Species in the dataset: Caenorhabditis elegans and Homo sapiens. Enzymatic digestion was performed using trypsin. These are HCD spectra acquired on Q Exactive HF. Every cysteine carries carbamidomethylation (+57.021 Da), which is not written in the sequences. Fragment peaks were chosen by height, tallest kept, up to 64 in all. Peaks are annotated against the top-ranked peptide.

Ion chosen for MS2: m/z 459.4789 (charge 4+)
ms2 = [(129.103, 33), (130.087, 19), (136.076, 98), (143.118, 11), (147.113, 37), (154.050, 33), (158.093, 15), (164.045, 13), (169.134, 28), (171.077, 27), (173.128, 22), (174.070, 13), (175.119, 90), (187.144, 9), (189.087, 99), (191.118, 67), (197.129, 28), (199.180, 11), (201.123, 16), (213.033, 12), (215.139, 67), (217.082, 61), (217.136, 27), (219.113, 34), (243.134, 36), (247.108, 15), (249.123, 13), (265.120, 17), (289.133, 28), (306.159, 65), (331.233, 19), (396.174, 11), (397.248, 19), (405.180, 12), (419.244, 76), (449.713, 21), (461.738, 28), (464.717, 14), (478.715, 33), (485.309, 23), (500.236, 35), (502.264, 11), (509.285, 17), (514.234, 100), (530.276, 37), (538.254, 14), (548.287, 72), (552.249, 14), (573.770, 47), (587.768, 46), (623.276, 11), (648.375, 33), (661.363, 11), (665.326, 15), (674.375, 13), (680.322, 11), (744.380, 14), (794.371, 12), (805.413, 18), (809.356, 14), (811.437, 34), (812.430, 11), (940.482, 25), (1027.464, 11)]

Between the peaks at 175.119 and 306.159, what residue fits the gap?
The gap is 131.040, which matches methionine (M), residue mass 131.040.

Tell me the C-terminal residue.
Arginine, written R.

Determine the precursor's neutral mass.
Subtract 1.00728 from the m/z and multiply the result by 4: 1833.886 Da.

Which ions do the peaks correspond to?
175.119	y1 +R
306.159	y2 +M
419.244	y3 +L
548.287	y4 +E
744.380	y11++
219.113	b2 +AF
449.713	b7++
1027.464	b8 +E
514.234	b8++
587.768	b9++ +F
158.093	y1-NH3
289.133	y2-NH3
530.276	y4-H2O
191.118	a2
405.180	internal QEF
552.249	internal EEHR

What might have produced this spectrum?
AFEEHRQEFIELMR
Posterior probability: 99%
Alternative assignments: none